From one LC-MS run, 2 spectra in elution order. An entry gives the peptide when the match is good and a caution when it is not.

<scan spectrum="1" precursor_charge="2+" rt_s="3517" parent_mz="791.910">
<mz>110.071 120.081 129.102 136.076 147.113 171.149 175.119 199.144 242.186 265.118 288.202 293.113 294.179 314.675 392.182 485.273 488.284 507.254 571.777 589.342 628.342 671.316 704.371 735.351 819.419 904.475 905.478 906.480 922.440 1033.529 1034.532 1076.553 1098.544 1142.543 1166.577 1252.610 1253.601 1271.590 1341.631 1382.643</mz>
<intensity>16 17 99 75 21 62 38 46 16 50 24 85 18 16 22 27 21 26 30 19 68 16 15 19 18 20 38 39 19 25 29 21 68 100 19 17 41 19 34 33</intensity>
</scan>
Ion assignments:
imm(F)	120.081
y1-H2O	129.102
y1	147.113
b2	242.186
y2	294.179
b5	485.273
y13²⁺	671.316
y10	1098.544
y13	1341.631
Peptide candidates:
* LKGADPEDVITGAFK + a sodium ion in place of a proton (+21.982 Da) (site open): 40%

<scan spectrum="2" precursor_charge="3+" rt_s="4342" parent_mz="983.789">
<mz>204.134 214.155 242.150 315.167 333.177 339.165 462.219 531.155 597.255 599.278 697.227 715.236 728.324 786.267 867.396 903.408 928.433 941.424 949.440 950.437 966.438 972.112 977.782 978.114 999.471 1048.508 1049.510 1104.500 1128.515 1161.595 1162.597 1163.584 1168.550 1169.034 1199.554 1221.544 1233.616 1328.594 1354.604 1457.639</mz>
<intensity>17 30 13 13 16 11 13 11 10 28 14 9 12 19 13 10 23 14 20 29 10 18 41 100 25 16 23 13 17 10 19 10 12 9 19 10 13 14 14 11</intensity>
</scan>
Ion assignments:
y2	204.134
a2	214.155
b2	242.150
y3-H2O	315.167
y3	333.177
b3-H2O	339.165
y4	462.219
b5-NH3	597.255
y5	599.278
y6	728.324
b15-NH3²⁺	867.396
y24³⁺	903.408
y8	928.433
b8-NH3	941.424
precursor-H2O³⁺	977.782
precursor-NH3³⁺	978.114
y9	999.471
y20²⁺	1104.500
y10	1128.515
y21²⁺	1168.550
y11	1199.554
y12	1328.594
y24²⁺	1354.604
Peptide candidates:
* QIDQEKSELQASLEEAEASLEHEEGK plus a sodium ion in place of a proton (+21.982 Da), site not determined: 90%

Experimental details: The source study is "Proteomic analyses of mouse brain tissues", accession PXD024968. Origin (species): Mus musculus. Cleaved with trypsin. MS2 spectra: HCD, acquired on Q Exactive HF.